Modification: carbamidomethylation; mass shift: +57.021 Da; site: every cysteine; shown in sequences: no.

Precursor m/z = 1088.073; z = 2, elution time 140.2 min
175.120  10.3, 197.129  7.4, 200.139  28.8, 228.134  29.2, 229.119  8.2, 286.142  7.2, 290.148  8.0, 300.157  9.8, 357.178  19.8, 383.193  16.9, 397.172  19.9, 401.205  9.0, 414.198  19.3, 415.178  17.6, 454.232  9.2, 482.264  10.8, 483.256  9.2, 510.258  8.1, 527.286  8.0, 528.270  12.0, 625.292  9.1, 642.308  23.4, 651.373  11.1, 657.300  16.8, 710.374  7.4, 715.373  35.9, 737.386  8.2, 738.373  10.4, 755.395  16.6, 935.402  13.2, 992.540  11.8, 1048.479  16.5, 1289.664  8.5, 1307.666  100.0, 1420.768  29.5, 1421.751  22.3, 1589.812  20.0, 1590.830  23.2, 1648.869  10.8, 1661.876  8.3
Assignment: NIEGLDILPSMGANVYDILK
Confidence in the match: probable, 90%
Modified residues: none
Molecular formula: C97H159N23O31S
Monoisotopic mass: 2174.1293 Da
Explained intensity: 59%
Bond coverage: 9 of 19
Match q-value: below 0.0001
From protein: Large ribosomal subunit protein uL4 (rplD, Q5LLU7)
Species: Ruegeria pomeroyi
Precursor neutral mass: 2174.131 Da
Order not fixed by the main ion series: N1-I2, P9-M11, G12-V15, Y16-K20
Interpreted peaks: 1307.666: y12 | 1420.768: y13 | 228.134: b2 | 200.139: a2 | 642.308: b6 | 397.172: b4-NH3 | 357.178: b3 | 414.198: b4 | 755.395: b7 | 992.540: y9 | 651.373: y5 | 1648.869: y15 | 738.373: b7-NH3 | 300.157: internal IEG | 625.292: b6-NH3 | 1289.664: y12-H2O | 737.386: b7-H2O | 229.119: internal LD | 510.258: b5-NH3 | 527.286: b5 | 286.142: internal GLD

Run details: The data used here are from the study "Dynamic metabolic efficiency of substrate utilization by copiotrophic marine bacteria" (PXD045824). The study's record names Alteromonas macleodii and Ruegeria pomeroyi DSS-3. Digestion protease: trypsin. The instrument was Orbitrap Fusion.